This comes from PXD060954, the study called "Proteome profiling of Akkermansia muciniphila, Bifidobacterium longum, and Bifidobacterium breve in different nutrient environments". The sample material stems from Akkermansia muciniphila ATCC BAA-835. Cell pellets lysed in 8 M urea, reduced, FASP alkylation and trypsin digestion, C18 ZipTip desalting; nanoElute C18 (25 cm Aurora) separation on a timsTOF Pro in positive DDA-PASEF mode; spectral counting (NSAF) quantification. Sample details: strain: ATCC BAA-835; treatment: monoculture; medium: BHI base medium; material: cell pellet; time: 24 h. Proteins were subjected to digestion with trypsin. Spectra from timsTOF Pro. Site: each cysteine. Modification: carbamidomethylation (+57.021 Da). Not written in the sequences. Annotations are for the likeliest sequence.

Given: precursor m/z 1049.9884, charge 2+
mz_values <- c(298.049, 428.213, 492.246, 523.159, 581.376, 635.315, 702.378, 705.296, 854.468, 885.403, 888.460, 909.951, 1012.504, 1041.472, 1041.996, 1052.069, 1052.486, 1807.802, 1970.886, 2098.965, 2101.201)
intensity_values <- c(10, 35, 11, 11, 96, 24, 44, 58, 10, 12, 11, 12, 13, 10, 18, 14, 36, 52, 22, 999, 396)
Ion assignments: 635.315: y7, 1807.802: y17, 1970.886: y18, 702.378: b6, 888.460: b7, 1041.472: precursor-NH3(2+), 2098.965: precursor
Best hit: KYPDVVWCMDAVSSAAGSR, probability 90%
PTMs: only the fixed ones
Chemical formula: C90H139N25O29S2
Theoretical neutral mass: 2097.9612 Da
Matched intensity: 61%
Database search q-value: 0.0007